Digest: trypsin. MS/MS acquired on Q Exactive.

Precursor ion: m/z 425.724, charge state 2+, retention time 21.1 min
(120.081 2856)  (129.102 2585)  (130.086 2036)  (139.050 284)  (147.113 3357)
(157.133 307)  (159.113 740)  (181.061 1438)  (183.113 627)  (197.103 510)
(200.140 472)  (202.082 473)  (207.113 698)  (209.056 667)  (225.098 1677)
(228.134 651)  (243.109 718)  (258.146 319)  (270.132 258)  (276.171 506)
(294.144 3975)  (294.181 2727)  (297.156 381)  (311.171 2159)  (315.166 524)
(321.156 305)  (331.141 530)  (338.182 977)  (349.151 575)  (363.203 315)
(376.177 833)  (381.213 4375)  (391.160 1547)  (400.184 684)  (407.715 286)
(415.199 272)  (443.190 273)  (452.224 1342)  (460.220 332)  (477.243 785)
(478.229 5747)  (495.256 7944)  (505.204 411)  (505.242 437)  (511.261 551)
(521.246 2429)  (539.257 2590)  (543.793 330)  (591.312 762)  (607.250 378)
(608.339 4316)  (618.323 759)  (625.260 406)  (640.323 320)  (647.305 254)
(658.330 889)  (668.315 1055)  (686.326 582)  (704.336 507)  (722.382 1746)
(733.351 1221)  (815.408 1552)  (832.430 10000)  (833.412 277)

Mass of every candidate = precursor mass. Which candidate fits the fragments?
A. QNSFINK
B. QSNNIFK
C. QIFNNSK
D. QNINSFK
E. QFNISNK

D, that is, QNINSFK.

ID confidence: 99%
Explained peaks:
- Imm-F, 120.08
- y1-H2O, 129.10
- y1-NH3, 130.09
- y1, 147.11
- int. NI-CO, 200.14
- int. NS, 202.08
- b2-H2O, 225.10
- int. NI, 228.13
- b2, 243.11
- y2-H2O, 276.17
- y2, 294.18
- int. INS-H2O, 297.16
- int. INS, 315.17
- int. NSF-H2O, 331.14
- b3-H2O, 338.18
- int. NSF, 349.15
- y3-H2O, 363.20
- y3, 381.21
- b4-H2O, 452.22
- y4-H2O, 477.24
- y4-NH3, 478.23
- y4, 495.26
- b5-H2O, 539.26
- y5-NH3, 591.31
- y5, 608.34
- b6-H2O, 686.33
- b6, 704.34
- y6, 722.38